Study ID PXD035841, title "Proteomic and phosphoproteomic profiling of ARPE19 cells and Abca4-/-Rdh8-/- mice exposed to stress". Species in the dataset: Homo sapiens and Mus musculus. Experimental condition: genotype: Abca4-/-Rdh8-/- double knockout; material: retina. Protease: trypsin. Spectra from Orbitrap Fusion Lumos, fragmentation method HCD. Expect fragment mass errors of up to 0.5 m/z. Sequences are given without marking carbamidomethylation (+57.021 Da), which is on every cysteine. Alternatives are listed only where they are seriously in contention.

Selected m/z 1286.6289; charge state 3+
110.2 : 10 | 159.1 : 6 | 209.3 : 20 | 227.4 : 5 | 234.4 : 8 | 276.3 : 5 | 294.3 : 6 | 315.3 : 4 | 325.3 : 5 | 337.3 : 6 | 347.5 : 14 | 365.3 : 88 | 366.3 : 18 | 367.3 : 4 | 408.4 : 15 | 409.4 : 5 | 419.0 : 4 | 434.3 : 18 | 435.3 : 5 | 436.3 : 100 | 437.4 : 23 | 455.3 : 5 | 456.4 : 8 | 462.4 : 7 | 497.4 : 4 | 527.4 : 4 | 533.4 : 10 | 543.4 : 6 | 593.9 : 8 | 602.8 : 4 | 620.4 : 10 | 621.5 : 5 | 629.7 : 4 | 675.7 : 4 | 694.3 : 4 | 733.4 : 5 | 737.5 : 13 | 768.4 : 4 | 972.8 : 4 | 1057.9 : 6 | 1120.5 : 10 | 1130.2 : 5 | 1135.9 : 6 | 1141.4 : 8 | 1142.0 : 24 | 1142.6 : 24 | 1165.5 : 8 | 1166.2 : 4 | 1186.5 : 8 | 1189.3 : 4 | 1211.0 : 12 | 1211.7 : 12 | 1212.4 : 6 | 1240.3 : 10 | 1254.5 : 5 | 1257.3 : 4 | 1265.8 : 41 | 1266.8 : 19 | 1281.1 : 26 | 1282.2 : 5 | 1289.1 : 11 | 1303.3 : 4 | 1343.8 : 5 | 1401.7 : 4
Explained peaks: immonium H (110.2) | immonium W (159.1) | y2 (234.4) | a3 (337.3) | y3 (347.5) | b3 (365.3) | b3 13C (366.3) | a4 (408.4) | y4 (434.3) | y4 13C (435.3) | b4 (436.3) | b4 13C (437.4) | y5 (533.4) | y11++ (593.9) | y6 (620.4) | y6 13C (621.5) | y7 (733.4) | b31+++ or y20-H2O++ (1142.6) | y32+++ or b32-H2O+++ (1165.5) | y33+++ (1211.0) | y24++ (1343.8)
Putative IDs:
  VQHAPPEMGPQPSAEASWQFFM[+15.9949]SDKPLN[+0.9840]LSVSLSK, 50%
  VQHAPPEMGPQPSAEASWQFFM[+15.9949]SDKPLNLSVSLSK as its M+1 isotope, 15%
  VQHAPPEM[+15.9949]GPQPSAEASWQFFMSDKPLN[+0.9840]LSVSLSK, 5%
Neutral mass: 3856.865 Da